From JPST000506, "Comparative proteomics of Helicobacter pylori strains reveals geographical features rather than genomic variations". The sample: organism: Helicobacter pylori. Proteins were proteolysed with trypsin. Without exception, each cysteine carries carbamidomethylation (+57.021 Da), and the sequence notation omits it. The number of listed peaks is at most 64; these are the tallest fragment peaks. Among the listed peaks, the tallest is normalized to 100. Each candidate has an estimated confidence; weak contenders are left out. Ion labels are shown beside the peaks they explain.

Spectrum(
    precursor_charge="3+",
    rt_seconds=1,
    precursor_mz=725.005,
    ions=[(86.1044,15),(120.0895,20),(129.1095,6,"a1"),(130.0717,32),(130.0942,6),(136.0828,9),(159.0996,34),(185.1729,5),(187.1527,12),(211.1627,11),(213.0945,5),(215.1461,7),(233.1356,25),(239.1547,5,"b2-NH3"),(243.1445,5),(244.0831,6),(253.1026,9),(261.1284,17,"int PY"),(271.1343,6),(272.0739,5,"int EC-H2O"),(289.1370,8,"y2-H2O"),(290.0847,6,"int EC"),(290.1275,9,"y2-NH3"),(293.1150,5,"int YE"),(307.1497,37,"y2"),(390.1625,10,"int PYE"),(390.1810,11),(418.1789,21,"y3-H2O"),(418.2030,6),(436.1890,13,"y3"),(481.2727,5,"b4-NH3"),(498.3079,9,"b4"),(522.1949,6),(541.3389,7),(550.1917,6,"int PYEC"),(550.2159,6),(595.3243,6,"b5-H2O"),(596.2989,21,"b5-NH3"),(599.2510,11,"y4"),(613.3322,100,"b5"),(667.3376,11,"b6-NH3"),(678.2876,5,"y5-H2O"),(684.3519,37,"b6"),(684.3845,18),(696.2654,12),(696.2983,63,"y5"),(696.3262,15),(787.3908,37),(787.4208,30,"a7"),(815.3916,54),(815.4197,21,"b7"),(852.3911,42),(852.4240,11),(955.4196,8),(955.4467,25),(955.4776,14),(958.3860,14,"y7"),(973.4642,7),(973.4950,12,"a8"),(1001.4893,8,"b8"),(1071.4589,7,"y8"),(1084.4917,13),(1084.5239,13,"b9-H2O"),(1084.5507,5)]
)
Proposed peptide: RVLEDAMWTLFDPYECK (confident)
Chemical formula: C98H145N23O29S2; Intensity explained: 51%; Bonds covered: 11 of 16; Source protein: Ribonucleoside-diphosphate reductase subunit alpha (nrdA, P55982); Residues: 337-353; Order taken from the database: R1-E4, F11-D12, C16-K17